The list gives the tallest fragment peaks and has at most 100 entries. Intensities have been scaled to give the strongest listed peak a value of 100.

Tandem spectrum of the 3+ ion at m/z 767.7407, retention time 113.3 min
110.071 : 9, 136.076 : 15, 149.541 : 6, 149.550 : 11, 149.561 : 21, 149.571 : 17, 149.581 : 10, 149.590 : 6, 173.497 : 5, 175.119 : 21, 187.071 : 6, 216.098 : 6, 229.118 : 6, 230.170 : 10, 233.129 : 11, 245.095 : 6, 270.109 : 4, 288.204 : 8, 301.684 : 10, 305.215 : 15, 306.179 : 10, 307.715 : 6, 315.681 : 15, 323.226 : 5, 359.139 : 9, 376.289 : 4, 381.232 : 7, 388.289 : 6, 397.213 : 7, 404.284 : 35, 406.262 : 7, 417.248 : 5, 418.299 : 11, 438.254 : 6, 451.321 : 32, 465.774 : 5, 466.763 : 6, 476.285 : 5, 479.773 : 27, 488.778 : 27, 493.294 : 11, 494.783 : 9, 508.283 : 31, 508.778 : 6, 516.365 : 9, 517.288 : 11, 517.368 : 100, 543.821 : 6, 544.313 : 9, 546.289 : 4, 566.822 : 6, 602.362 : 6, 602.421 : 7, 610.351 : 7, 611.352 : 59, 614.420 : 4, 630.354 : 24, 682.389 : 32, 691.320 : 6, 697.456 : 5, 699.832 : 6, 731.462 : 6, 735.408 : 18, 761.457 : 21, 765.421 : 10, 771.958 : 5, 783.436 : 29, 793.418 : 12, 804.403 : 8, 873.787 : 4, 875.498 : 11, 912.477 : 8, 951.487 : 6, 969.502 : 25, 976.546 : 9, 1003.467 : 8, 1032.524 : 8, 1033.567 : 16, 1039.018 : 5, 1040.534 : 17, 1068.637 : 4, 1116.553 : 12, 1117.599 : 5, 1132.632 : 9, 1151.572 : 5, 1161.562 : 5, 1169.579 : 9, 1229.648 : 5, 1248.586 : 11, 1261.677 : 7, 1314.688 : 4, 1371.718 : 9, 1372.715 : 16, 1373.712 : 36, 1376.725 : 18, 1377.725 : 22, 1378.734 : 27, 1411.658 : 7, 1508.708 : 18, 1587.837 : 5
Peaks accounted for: y1 at 451.321, y2 at 611.352, y2++ at 306.179, y3 at 682.389, y4 at 783.436, y5 at 912.477, y6 at 969.502, y7 at 1040.534, y8 at 1169.579, b1 at 404.284, b2 at 517.368, b3 at 614.420, b4 at 761.457, b5 at 875.498, b6 at 976.546, b7 at 1033.567, b8 at 1132.632, b9 at 1261.677, y4-H2O at 765.421, y6-H2O at 951.487, y8-H2O at 1151.572, b4-CH4SO at 697.456, b8-CH4SO at 1068.637, b11-H2O at 1371.718, b11-NH3 at 1372.715, a1 at 376.289, int(PM[+15.9949]N) at 359.139, whole tag at 305.215
ID: [+304.2071]-VLPM[+15.9949]NTGVEAGETAC[+57.0215]K[+304.2071], probability 0.99
Modified residues: a TMTpro tag on the N-terminus, oxidation on M4, carbamidomethylation on C15 and a TMTpro tag on K16
Elemental formula: C85[13C]14H167N21[15N]4O32S2
Calculated monoisotopic mass: 2300.2001 Da
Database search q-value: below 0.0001
From protein: Ornithine aminotransferase, mitochondrial (Oat, P29758)
Neutral mass: 2300.200 Da
Stretches of unproven order: none
Likely also present: [+304.2071]-LLAEQEELER/2 at m/z 767.43, with y1 at 175.119, y3 at 417.248, y4 at 546.289, b3 at 602.421, b4 at 731.462, y8 at 1003.467, y9 at 1116.553

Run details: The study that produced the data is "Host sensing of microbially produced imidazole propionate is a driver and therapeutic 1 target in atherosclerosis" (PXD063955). Sample: Mus musculus. Digestion enzyme: trypsin. The spectra come from Orbitrap Fusion, and fragmentation was by HCD.